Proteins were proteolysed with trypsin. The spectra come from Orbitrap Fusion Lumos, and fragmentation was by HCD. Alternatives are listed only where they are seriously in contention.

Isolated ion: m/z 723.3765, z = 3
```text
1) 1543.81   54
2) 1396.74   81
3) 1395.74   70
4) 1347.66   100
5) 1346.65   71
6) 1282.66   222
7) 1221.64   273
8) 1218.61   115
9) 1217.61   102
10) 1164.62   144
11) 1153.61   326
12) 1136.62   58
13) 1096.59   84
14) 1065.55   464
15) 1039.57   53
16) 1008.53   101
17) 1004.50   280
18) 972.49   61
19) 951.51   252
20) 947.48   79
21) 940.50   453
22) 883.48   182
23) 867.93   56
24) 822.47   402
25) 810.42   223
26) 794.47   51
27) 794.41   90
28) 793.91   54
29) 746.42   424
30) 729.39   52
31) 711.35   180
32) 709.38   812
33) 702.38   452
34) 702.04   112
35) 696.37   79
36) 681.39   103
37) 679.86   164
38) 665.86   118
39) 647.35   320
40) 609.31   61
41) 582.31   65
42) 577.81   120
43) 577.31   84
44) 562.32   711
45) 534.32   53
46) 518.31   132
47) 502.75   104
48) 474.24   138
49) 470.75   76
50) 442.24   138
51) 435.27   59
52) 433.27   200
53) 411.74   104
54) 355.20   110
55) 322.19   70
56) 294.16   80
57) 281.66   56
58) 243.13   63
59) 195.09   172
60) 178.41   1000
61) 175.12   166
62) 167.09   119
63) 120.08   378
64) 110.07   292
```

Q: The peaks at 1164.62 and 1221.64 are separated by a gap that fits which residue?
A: The spacing of 57.02 matches glycine (G), whose residue mass is 57.02.

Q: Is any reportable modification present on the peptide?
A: Yes. Present: a TMTpro tag on the N-terminus and oxidation on M13.

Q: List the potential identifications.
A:
1) (+304.21)-QEFLEGGVGHVEM(+15.99)LFR | 0.99

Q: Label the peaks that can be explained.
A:
110.07: H immonium
120.08: F immonium
167.09: internal GH-CO
175.12: y1
195.09: internal GH
243.13: internal LE
294.16: internal VGH
322.19: y2
433.27: b1
435.27: y3
442.24: y7-CH4SO 2+
470.75: y8-CH4SO 2+
474.24: y7 2+
502.75: y8 2+
518.31: y4-CH4SO
534.32: a2
562.32: b2
577.31: y11-CH4SO 2+
577.81: y11-CH4SO 2+ M+1
582.31: y4
609.31: y11 2+
647.35: y5-CH4SO
679.86: b10 2+
681.39: a3
702.04: parent-CH4SO 3+
709.38: b3
711.35: y5
729.39: b11 2+
746.42: y6-CH4SO
793.91: b12 2+
794.41: b12 2+ M+1
794.47: a4
810.42: y6
822.47: b4
883.48: y7-CH4SO
940.50: y8-CH4SO
947.48: y7
951.51: b5
1004.50: y8
1008.53: b6
1039.57: y9-CH4SO
1065.55: b7
1096.59: y10-CH4SO
1136.62: a8
1153.61: y11-CH4SO
1164.62: b8
1217.61: y11
1218.61: y11 M+1
1221.64: b9
1282.66: y12-CH4SO
1346.65: y12
1347.66: y12 M+1
1395.74: y13-CH4SO
1396.74: y13-CH4SO M+1

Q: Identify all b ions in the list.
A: b1, b2, b3, b4, b5, b6, b7, b8, b9, b10, b11 and b12.

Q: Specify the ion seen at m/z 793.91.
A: For m/z 793.91, the assignment is b12 2+: the first 12 residues (QEFLEGGVGHVE), charge 2+.

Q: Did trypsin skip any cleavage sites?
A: There are none.

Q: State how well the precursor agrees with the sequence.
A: The m/z calculates to 723.3758, so the error is +0.9 ppm.